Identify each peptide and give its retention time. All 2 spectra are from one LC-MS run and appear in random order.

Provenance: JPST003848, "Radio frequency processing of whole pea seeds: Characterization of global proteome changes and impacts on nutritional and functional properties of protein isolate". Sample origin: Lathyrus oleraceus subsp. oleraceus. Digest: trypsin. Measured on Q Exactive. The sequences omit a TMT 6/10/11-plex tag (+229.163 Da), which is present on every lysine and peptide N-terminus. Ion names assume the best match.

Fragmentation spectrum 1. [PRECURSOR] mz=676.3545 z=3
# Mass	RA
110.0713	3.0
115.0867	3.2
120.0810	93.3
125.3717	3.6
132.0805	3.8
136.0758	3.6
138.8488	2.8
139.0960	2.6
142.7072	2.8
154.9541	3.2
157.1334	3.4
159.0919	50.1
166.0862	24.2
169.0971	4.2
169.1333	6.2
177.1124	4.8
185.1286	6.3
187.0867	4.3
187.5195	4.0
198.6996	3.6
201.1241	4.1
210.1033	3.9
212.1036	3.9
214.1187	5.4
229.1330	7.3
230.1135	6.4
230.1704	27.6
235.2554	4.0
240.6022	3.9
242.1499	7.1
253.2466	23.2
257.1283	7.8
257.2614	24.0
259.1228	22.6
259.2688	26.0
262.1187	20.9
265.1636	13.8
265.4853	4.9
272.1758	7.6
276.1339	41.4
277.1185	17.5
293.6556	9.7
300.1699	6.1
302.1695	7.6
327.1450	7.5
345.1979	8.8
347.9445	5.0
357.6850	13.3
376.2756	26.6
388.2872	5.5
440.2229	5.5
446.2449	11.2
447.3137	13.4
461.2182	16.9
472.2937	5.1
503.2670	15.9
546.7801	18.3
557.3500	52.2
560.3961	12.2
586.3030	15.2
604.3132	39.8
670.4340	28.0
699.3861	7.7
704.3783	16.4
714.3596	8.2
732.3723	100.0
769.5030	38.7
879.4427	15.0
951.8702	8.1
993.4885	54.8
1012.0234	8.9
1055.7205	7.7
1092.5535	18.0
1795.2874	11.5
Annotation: 166.09 -> y1; 345.20 -> b1; 446.24 -> b2; 503.27 -> b3; 604.31 -> b4; 732.37 -> b5; 879.44 -> b6; 993.49 -> b7; 1092.55 -> b8; 276.13 -> y2-H2O; 277.12 -> y2-NH3; 586.30 -> b4-H2O; 714.36 -> b5-H2O; 704.38 -> a5; 157.13 -> int(IA-CO); 185.13 -> int(IA); 212.10 -> int(TQ-H2O); 214.12 -> int(NV); 230.11 -> int(TQ); 242.15 -> int(IQ); 262.12 -> int(FN); 272.18 -> int(WI-CO); 300.17 -> int(WI); 120.08 -> F immonium; 159.09 -> W immonium; 230.17 -> whole tag
Best hit: DTGTQFNVIAASWIQF
Chance of being right: 99%
RT: 100.0 min

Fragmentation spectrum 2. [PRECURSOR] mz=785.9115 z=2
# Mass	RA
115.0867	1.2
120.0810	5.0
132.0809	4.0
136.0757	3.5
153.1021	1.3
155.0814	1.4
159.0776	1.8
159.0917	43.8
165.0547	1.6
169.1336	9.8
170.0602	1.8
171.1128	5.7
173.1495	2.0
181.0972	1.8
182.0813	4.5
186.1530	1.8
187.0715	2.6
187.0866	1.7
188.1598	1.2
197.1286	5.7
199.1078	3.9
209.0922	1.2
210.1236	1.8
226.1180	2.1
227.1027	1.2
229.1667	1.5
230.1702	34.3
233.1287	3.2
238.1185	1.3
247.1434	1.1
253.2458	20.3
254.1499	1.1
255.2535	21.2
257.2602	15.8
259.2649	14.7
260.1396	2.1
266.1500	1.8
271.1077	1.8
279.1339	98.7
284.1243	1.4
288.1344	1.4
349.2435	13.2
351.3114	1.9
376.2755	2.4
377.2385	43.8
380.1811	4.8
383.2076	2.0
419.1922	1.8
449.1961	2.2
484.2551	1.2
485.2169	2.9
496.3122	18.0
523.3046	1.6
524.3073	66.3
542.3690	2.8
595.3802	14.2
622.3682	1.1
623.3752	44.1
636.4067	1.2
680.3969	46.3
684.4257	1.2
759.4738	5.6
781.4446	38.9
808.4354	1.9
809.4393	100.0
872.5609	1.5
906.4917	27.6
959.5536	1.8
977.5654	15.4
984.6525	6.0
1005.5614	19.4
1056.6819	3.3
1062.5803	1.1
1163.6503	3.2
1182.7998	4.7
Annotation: 182.08 -> y1; 279.13 -> y2; 380.18 -> y3; 377.24 -> b1; 524.31 -> b2; 623.38 -> b3; 680.40 -> b4; 809.44 -> b5; 906.49 -> b6; 1005.56 -> b7; 349.24 -> a1; 496.31 -> a2; 595.38 -> a3; 781.44 -> a5; 977.57 -> a7; 159.08 -> int(GE-CO); 169.13 -> int(PV-CO); 171.11 -> int(TP-CO); 181.10 -> int(TP-H2O); 187.07 -> int(GE); 197.13 -> int(PV); 199.11 -> int(TP); 209.09 -> int(EP-H2O); 227.10 -> int(EP); 247.14 -> int(FV); 260.14 -> int(WT-CO); 284.12 -> int(GEP); 288.13 -> int(WT); 383.21 -> int(PVW); 484.26 -> int(PVWT); 120.08 -> F immonium; 136.08 -> Y immonium; 159.09 -> W immonium; 230.17 -> whole tag
Best hit: FFVGEPVWTPY
Chance of being right: 99%
RT: 94.1 min